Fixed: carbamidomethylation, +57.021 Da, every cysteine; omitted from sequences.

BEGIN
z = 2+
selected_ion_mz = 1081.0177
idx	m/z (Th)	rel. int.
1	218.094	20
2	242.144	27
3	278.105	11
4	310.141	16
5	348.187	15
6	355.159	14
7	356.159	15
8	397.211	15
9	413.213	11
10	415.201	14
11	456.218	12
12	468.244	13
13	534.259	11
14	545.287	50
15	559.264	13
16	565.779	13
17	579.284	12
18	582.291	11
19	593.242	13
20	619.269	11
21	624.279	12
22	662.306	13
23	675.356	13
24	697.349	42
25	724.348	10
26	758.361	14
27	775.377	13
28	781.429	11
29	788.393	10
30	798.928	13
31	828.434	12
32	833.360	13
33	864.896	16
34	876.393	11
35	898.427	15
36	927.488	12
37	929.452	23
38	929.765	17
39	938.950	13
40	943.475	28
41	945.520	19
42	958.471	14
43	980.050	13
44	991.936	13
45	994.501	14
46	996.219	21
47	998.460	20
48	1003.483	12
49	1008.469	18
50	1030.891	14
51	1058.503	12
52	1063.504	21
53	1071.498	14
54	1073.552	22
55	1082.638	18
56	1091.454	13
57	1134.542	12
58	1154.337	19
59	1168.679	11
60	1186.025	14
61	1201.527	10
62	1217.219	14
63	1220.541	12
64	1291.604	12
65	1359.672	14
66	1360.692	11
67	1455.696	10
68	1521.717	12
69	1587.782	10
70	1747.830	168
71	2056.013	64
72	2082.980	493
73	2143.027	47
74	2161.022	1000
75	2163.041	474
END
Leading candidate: [Acetyl]-MLQPQETFSNPALRDEDK
Probability: 90%
Mods: acetylation on the N-terminus; Monoisotopic mass: 2160.0157 Da; Precursor error: +2.4 ppm; Explained intensity: 35%; Cleavages seen: 6 of 17; Source protein: Cilia- and flagella-associated protein 276 (Cfap276, Q9DAD0); Location: 1-18; Organism: Mus musculus
Identified fragments: y5 = 662.306; y8 = 943.475; y11 = 1291.604; y13 = 1521.717; y17++ = 994.501; b3 = 415.201; y6-NH3 = 758.361; y7-H2O = 828.434; y15-H2O++ = 864.896; y16-NH3++ = 929.452; b10-NH3 = 1201.527; prec = 2161.022

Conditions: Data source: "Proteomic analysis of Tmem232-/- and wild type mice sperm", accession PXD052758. The material is from Mus musculus. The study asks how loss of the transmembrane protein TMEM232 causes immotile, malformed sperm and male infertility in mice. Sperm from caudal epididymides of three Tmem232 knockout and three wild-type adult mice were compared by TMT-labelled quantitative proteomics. The sample: material: sperm from caudal epididymis; time: 8 weeks old; multiplexed genotypes: Tmem232 knockout and wild type. Digestion was done with trypsin. MS used: timsTOF Pro. These are deconvoluted peaks, so an ion of higher charge, the precursor included, can appear at its 1+ m/z.